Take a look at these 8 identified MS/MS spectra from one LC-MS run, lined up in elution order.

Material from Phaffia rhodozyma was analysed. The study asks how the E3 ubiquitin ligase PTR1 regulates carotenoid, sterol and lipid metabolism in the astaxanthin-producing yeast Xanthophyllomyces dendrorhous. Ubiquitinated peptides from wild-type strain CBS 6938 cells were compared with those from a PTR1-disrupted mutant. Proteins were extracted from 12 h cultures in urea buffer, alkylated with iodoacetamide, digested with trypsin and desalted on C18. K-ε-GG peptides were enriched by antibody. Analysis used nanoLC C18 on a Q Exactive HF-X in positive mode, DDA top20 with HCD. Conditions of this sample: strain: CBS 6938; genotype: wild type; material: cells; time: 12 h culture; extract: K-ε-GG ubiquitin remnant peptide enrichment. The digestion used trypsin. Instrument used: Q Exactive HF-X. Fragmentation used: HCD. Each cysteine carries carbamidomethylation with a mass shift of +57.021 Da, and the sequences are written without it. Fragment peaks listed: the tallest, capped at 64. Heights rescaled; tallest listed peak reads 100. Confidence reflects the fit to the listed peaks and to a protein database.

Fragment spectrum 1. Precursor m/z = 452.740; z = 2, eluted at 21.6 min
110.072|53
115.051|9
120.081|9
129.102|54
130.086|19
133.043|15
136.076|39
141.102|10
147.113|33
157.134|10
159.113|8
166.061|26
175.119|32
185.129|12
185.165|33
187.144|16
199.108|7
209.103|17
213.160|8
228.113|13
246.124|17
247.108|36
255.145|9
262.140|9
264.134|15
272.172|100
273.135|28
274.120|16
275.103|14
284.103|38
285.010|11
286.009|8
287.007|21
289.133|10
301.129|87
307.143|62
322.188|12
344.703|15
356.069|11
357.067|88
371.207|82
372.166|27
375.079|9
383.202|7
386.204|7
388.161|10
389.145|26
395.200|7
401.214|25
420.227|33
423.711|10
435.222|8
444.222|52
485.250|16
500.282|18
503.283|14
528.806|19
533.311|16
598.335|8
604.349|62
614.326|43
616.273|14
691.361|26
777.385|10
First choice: YHAIICK, 99%
Peak assignments: y1 147.113 | y2 307.143 | y3 420.227 | y4 533.311 | y5 604.349 | y6++ 371.207 | b2 301.129 | b3 372.166 | b4 485.250 | b5 598.335 | y1-H2O 129.102 | y1-NH3 130.086 | y2-H2O 289.133 | a2 273.135 | precursor-NH3++ 444.222 | int. HAI 322.188 | H immonium 110.072 | C(cam) immonium 133.043 | Y immonium 136.076
Looks chimeric with: QYNVEPR [z=2] - y1 175.119 | y2 272.172 | y3 401.214 | y4 500.282 | y5 614.326 | y6 777.385

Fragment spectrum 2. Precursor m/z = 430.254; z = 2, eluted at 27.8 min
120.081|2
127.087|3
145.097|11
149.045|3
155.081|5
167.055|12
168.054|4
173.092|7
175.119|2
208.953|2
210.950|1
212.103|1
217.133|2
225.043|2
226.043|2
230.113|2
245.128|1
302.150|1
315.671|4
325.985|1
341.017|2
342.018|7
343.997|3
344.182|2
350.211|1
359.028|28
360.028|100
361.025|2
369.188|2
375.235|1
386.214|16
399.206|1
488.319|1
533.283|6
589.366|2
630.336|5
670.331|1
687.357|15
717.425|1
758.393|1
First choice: AAQTILSR, 90%
Peak assignments: y1 175.119 | y3 375.235 | y4 488.319 | y5 589.366 | y6 717.425 | y6-H2O++ 350.211
Looks chimeric with: TAGPFPNR [z=2] - b2 173.092 | b3 230.113 | y3 386.214 | y4 533.283 | y5 630.336 | y6 687.357 | y7 758.393

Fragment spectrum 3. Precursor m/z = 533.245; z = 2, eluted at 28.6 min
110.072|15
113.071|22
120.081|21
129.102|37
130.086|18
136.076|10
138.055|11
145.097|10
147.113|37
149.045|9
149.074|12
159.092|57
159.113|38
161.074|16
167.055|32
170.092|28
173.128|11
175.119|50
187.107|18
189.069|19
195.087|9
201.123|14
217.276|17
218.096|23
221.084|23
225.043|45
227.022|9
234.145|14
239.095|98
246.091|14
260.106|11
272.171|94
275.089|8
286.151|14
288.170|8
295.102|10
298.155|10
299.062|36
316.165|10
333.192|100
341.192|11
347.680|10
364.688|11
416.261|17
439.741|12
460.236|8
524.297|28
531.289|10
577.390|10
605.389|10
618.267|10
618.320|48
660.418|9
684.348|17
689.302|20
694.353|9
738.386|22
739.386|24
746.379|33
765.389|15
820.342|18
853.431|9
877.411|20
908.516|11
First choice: GMMQSDAAVR, 99%
Peak assignments: y1 175.119 | y4 416.261 | y5 531.289 | y6 618.320 | y7 746.379 | y8 877.411 | b2 189.069 | y7-H2O++ 364.688 | a2 161.074

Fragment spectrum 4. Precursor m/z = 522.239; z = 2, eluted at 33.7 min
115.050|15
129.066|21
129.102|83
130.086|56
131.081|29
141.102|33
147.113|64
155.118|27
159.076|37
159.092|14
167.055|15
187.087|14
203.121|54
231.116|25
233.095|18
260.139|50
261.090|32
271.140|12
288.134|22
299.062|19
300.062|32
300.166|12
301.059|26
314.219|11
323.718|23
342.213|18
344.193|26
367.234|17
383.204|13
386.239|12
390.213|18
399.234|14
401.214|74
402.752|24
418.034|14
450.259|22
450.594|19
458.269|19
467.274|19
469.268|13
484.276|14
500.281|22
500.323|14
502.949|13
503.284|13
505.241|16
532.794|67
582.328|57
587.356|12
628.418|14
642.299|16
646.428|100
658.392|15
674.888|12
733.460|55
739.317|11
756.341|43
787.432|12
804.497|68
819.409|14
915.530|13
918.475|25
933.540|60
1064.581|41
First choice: TWNHDGWK, 99%
Peak assignments: y1 147.113 | y3 390.213 | y4 505.241 | y5 642.299 | y6 756.341 | b2 288.134 | y1-H2O 129.102 | y1-NH3 130.086 | y6-NH3 739.317 | a2 260.139 | W immonium 159.092

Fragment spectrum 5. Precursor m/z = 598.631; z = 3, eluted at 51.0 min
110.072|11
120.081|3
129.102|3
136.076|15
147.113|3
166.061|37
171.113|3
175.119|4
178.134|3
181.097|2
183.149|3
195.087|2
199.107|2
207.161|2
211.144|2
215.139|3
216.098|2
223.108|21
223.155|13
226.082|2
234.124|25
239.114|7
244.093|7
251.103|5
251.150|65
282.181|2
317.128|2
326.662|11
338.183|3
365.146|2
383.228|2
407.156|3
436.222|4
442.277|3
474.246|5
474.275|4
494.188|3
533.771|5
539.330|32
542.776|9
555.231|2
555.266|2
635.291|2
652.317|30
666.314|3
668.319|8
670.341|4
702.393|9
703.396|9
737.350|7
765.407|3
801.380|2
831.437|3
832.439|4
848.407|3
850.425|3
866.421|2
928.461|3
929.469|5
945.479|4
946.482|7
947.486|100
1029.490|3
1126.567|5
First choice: THVGCIPTYLPGHGER, 99%
Peak assignments: y1 175.119 | y3++ 181.097 | y5 555.266 | y6 652.317 | y6++ 326.662 | y7 765.407 | y8 928.461 | y10 1126.567 | b2 239.114 | b3 338.183 | b5 555.231 | b6 668.319 | b8 866.421 | b9 1029.490 | y6-NH3 635.291 | b8-H2O 848.407 | b15-H2O++ 801.380 | int. VGC 317.128 | H immonium 110.072 | Y immonium 136.076

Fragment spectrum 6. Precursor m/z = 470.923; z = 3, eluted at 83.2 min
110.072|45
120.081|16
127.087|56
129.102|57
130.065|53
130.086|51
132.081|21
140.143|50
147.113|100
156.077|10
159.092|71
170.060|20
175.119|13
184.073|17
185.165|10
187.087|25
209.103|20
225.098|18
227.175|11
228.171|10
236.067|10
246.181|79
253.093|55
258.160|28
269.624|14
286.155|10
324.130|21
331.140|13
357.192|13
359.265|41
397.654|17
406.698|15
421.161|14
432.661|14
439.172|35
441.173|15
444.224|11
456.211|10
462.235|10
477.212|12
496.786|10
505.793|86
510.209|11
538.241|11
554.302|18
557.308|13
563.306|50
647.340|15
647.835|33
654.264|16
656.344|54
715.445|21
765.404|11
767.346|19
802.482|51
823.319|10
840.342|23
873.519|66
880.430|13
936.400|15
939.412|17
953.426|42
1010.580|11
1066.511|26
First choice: VWDHASGWLLVK, 99%
Peak assignments: y1 147.113 | y2 246.181 | y3 359.265 | y6 715.445 | y7 802.482 | y8 873.519 | y9 1010.580 | y9++ 505.793 | y10++ 563.306 | y11++ 656.344 | b2 286.155 | b4 538.241 | b4++ 269.624 | b8 939.412 | y1-H2O 129.102 | y1-NH3 130.086 | y2-H2O 228.171 | y9-H2O++ 496.786 | y10-H2O++ 554.302 | y11-H2O++ 647.340 | y11-NH3++ 647.835 | a2 258.160 | int. HA 209.103 | int. DH-CO 225.098 | int. LL 227.175 | int. DH 253.093 | int. DHA 324.130 | int. SGW 331.140 | int. GWL 357.192 | int. WDH 439.172 | int. SGWL 444.224 | int. WDHA 510.209 | H immonium 110.072 | W immonium 159.092

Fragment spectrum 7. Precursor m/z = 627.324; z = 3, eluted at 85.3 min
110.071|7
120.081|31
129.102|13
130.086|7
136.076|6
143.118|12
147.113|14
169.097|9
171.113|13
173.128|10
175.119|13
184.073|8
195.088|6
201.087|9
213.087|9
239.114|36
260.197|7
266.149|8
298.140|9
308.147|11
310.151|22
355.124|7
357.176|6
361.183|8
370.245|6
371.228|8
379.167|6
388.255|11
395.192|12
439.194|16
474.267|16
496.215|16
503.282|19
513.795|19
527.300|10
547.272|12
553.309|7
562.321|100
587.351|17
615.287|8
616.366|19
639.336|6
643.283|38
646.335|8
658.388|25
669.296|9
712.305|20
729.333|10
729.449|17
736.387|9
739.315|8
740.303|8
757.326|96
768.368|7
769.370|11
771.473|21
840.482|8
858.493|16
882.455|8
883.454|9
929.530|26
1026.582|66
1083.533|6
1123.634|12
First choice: THAEGFNPPAELLDQLK, 99%
Peak assignments: y1 147.113 | y2 260.197 | y3 388.255 | y4 503.282 | y5 616.366 | y6 729.449 | y7 858.493 | y8 929.530 | y9 1026.582 | y9++ 513.795 | y10 1123.634 | y10++ 562.321 | b2 239.114 | b3 310.151 | b4 439.194 | b5 496.215 | b6 643.283 | b7 757.326 | b7++ 379.167 | y1-H2O 129.102 | y1-NH3 130.086 | y3-H2O 370.245 | y3-NH3 371.228 | y7-H2O 840.482 | b7-H2O 739.315 | b7-NH3 740.303 | a6 615.287 | a7 729.333 | int. PA 169.097 | int. AE 201.087 | int. PPA 266.149 | int. PAE 298.140 | int. LDQ 357.176 | int. PPAE 395.192 | int. PAELLD 639.336 | H immonium 110.071 | F immonium 120.081

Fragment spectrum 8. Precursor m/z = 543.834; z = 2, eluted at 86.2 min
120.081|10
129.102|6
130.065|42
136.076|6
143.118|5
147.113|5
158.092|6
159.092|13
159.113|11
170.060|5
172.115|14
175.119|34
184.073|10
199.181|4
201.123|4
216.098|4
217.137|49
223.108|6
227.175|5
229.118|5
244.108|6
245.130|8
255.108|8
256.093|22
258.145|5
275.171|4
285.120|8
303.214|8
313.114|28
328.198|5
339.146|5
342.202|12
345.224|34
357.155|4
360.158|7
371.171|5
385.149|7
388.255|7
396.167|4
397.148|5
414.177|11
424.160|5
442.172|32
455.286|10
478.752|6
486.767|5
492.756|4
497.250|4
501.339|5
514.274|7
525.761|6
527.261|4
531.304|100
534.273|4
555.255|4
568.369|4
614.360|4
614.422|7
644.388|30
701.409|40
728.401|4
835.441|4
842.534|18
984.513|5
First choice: MIDIILLQK, 99%
Peak assignments: y1 147.113 | y2 275.171 | y3 388.255 | y4 501.339 | y5 614.422 | y7 842.534 | b2 245.130 | b3 360.158 | y1-H2O 129.102 | y2-NH3 258.145 | a2 217.137